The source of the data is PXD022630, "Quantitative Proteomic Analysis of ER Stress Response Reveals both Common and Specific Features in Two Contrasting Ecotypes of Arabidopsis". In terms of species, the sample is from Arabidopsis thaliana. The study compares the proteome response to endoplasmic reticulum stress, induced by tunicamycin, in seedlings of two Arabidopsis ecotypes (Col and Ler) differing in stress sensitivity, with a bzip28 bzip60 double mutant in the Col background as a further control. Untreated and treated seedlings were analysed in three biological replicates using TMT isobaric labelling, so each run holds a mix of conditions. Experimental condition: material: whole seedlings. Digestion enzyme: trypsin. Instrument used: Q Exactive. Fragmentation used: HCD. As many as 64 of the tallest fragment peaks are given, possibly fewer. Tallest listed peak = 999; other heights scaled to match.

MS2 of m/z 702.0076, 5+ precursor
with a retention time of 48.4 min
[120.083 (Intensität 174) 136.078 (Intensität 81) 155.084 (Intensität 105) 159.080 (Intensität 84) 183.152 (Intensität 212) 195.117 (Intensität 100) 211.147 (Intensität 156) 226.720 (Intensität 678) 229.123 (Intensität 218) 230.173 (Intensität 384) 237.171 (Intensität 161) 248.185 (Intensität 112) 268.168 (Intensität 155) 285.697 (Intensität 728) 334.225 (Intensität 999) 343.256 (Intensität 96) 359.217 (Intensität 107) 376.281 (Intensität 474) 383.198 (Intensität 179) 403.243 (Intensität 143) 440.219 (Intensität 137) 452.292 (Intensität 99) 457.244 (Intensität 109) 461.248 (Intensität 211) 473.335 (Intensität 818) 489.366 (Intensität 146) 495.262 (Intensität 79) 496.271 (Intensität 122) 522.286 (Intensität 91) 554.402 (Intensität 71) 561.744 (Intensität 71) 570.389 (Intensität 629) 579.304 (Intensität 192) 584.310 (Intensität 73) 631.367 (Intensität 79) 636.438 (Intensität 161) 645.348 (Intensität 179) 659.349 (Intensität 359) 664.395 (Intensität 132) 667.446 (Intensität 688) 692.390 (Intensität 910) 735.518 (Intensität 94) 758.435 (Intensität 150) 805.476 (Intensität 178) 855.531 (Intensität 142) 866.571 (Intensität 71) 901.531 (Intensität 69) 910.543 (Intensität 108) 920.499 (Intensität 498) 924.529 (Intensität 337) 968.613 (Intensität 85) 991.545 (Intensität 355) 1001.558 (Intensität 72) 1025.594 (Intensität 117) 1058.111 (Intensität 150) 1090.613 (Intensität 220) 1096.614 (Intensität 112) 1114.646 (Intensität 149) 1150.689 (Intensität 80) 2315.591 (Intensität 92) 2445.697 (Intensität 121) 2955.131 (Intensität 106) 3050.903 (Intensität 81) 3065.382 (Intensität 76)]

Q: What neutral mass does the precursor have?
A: M = (m/z − 1.00728) × 5 = 3505.002 Da.

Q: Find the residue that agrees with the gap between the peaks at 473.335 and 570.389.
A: Difference 97.054, in line with proline (P) (residue mass 97.053).

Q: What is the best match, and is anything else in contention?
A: (tmt)-EYGLIDAVIDDGK(tmt)PGLIAPIGDGTPPPK(tmt)
How sure: 0.99

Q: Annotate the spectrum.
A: [(376.281, "y1"), (473.335, "y2"), (237.171, "y2 2+"), (570.389, "y3"), (285.697, "y3 2+"), (667.446, "y4"), (334.225, "y4 2+"), (359.217, "b1"), (522.286, "b2"), (579.304, "b3"), (692.390, "b4"), (805.476, "b5"), (920.499, "b6"), (991.545, "b7"), (1090.613, "b8"), (924.529, "b13 2+"), (1001.558, "b15 2+"), (1058.111, "b16 2+"), (1114.646, "b17 2+"), (631.367, "y11-NH3 2+"), (664.395, "a4"), (155.084, "internal-PG"), (159.080, "internal-GT"), (183.152, "internal-PI-CO"), (195.117, "internal-PP"), (211.147, "internal-PI"), (229.123, "internal-ID"), (268.168, "internal-PGL"), (383.198, "internal-PIGD"), (440.219, "internal-PIGDG"), (452.292, "internal-PGLIA"), (645.348, "internal-DDGK(tmt)"), (136.078, "imm Y"), (230.173, "cleaved tag")]

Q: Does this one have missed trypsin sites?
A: No missed sites.

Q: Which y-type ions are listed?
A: y1, y2, y3 and y4.

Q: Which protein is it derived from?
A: ATP-dependent Clp protease proteolytic subunit 3, chloroplastic (CLPP3, Q9SXJ6), residues 248 to 275; the same sequence is also encoded elsewhere (other genes: 1).

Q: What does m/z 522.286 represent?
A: m/z 522.286: b2, the first 2 residues (EY), charge 1+.